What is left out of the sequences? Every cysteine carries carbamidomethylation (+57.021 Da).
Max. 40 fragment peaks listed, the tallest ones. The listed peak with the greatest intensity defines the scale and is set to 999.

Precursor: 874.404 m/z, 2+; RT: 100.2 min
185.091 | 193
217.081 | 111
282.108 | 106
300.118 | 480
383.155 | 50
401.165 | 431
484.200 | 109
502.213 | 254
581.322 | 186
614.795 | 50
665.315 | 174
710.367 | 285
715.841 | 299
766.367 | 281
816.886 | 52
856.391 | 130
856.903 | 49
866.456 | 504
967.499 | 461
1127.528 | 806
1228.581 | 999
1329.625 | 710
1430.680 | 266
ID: DTTTTTCTGVEMFRK
Reliability: secure
Not ruled out: none in contention
Chemical formula: C71H118N20O27S2
Theoretical neutral mass: 1746.7917 Da
Share of listed intensity explained: 91%
Cleavages seen: 10 of 14
Neutral mass: 1746.793 Da
What each peak is: 217.081 [b2], 300.118 [b3-H2O], 401.165 [b4-H2O], 502.213 [b5-H2O], 581.322 [y4], 614.795 [y10²⁺], 665.315 [y11²⁺], 710.367 [y5], 715.841 [y12²⁺], 766.367 [y13²⁺], 816.886 [y14²⁺], 866.456 [y7], 967.499 [y8], 1127.528 [y9], 1228.581 [y10], 1329.625 [y11], 1430.680 [y12]

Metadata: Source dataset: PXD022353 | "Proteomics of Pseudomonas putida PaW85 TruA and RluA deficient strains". The sample comes from Pseudomonas putida KT2440. Protease used: trypsin. Spectrometer: LTQ Orbitrap XL.